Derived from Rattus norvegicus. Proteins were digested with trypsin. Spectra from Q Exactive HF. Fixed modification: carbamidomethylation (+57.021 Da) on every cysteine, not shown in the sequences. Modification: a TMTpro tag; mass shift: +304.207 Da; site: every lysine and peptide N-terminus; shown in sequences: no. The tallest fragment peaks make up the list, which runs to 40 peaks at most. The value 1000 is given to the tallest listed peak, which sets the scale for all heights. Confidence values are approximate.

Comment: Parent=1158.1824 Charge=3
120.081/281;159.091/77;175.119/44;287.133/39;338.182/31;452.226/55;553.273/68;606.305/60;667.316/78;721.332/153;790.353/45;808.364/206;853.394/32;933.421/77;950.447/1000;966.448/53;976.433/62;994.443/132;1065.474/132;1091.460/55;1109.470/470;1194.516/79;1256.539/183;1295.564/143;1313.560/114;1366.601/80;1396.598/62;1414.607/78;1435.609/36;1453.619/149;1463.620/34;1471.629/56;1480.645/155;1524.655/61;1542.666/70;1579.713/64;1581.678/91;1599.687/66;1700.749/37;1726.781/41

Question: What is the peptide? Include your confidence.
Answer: GEDDSWDFGTGAGFFVNATEDPWNTNYR (prob. 0.99)

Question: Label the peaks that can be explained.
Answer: imm. F 120.081; imm. W 159.091; y1 175.119; internal NAT 287.133; y2 338.182; y3 452.226; y4 553.273; b3 606.305; y5 667.316; b4 721.332; y13++ 790.353; b5 808.364; y6 853.394; y7-NH3 933.421; y7 950.447; a6 966.448; b6-H2O 976.433; b6 994.443; y8 1065.474; b7-H2O 1091.460; b7 1109.470; y9 1194.516; b8 1256.539; y10 1295.564; b9 1313.560; y11 1366.601; b10-H2O 1396.598; b10 1414.607; b11-H2O 1453.619; y12-NH3 1463.620; b11 1471.629; y12 1480.645; b12-H2O 1524.655; b12 1542.666; y13 1579.713; b13-H2O 1581.678; b13 1599.687; y14 1726.781

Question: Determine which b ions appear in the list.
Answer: b3, b4, b5, b6, b7, b8, b9, b10, b11, b12 and b13.

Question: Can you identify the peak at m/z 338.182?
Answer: Peak m/z 338.182 -> y2: the last 2 residues (YR), charge 1+.